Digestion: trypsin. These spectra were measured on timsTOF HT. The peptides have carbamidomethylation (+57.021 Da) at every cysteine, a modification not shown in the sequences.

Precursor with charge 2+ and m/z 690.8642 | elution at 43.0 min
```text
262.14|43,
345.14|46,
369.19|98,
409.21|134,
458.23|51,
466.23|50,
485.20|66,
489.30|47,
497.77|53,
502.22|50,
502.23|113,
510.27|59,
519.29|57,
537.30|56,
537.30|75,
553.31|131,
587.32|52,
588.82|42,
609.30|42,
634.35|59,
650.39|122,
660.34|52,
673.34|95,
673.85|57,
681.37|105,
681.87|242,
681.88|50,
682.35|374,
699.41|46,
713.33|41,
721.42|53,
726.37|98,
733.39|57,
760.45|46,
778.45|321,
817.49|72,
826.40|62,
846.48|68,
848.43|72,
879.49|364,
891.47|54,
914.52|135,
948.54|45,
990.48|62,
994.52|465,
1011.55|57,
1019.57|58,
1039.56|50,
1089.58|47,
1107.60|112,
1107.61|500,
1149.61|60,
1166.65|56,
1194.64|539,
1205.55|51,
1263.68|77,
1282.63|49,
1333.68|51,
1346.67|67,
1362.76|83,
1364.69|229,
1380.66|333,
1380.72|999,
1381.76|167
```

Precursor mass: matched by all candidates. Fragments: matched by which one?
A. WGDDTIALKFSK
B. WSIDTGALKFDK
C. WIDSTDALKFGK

WSIDTGALKFDK (B).

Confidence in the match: secure, 99%
What each peak is: 262.14 (y2), 345.14 (int(DTGA)), 369.19 (b3-H2O), 409.21 (y3), 497.77 (y9^2), 502.23 (b4), 519.29 (y4-H2O), 537.30 (y4), 588.82 (y11-H2O^2), 609.30 (b11-NH3^2), 650.39 (y5), 681.87 (p-H2O^2), 682.35 (p-NH3^2), 713.33 (b7-H2O), 721.42 (y6), 760.45 (y7-H2O), 778.45 (y7), 826.40 (b8-H2O), 879.49 (y8), 994.52 (y9), 1089.58 (y10-H2O), 1107.61 (y10), 1194.64 (y11), 1380.72 (p)